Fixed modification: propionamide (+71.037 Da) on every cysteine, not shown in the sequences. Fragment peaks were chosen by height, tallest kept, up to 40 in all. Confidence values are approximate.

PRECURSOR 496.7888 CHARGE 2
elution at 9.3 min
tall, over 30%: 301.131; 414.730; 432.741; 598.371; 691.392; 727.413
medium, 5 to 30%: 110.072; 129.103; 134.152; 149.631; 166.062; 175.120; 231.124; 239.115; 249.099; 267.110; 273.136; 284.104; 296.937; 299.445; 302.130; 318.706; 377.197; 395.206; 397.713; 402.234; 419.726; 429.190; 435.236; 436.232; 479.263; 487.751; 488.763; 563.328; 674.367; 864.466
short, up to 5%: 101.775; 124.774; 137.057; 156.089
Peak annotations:
y6	598.371
y8^2	432.741
y7	727.413
int HE	267.110
imm H	110.072
y8	864.466
b3	395.206
y1	175.120
b3-H2O	377.197
int HE-H2O	249.099
int HE-CO	239.115
Candidates, best first: {"KHEPVGIGR": "98%"}
Modifications: none; Theoretical neutral mass: 991.5563 Da; Precursor mass error: +6.8 ppm; Explained intensity: 46%; Bond coverage: 4 of 8; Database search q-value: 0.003

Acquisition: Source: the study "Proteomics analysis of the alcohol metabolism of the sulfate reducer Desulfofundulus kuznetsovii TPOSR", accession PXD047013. Source organism: Desulfofundulus sp. TPOSR. Sample details: strain: TPOSR (DSM 110707); genome: GCF_011393055.1; material: cells; treatment: lactate (20 mM) as electron donor; time: mid-exponential phase. The peptides come from proteins digested with trypsin. Instrument and fragmentation method: Orbitrap Exploris 480, HCD.